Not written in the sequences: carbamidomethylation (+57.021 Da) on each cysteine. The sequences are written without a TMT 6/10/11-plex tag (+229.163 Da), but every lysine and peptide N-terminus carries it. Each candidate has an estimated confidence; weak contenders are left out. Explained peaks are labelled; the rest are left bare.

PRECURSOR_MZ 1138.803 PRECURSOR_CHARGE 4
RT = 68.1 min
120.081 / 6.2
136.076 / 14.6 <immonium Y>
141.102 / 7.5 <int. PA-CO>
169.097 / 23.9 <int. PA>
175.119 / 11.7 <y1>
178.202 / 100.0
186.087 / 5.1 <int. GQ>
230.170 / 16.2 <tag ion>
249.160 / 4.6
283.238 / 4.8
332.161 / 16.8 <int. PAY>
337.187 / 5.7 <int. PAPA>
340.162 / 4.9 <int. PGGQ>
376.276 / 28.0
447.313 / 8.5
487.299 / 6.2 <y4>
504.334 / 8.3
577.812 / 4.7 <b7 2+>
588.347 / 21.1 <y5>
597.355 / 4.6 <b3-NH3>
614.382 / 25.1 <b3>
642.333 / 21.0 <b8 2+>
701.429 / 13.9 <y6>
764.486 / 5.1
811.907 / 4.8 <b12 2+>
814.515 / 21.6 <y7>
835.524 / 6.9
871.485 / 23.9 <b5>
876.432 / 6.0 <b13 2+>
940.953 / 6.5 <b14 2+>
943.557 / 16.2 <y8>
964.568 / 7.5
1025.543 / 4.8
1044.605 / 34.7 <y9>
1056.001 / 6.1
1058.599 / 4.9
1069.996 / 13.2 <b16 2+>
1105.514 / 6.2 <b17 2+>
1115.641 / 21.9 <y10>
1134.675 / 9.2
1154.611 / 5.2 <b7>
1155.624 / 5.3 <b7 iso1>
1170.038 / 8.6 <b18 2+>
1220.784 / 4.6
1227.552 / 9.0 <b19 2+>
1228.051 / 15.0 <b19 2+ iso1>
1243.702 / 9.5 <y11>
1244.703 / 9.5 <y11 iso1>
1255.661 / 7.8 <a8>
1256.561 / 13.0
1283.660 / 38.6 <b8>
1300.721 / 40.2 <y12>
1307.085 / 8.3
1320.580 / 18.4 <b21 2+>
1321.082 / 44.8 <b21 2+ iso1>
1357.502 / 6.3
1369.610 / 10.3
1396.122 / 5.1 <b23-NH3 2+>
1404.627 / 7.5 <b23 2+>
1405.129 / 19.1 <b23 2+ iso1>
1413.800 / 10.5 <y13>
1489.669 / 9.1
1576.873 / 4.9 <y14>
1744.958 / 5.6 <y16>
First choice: RLDQEPWEPGGQEEEEAEDGEPAPAYLGQATELITQALR
ID confidence: confident, 99%
Molecular formula: C194[13C]4H304N51[15N]O71
Calculated mass: 4551.1881 Da
Share of listed intensity explained: 71%
Bonds covered: 25 of 38
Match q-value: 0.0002
From protein: Sorting nexin-15 (Snx15, Q91WE1)
Position in protein: 243-281

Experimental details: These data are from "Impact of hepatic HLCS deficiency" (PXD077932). The material is from Mus musculus. Conditions of this sample: run type: fraction series; material: liver; genotype: Hlcs floxed; time: 24 h fasted; tmt mix: eGFP-injected control and iCre-injected Hlcs liver knockout; fraction: 1. The digesting enzyme was trypsin. MS2 spectra: HCD, acquired on Orbitrap Fusion Lumos.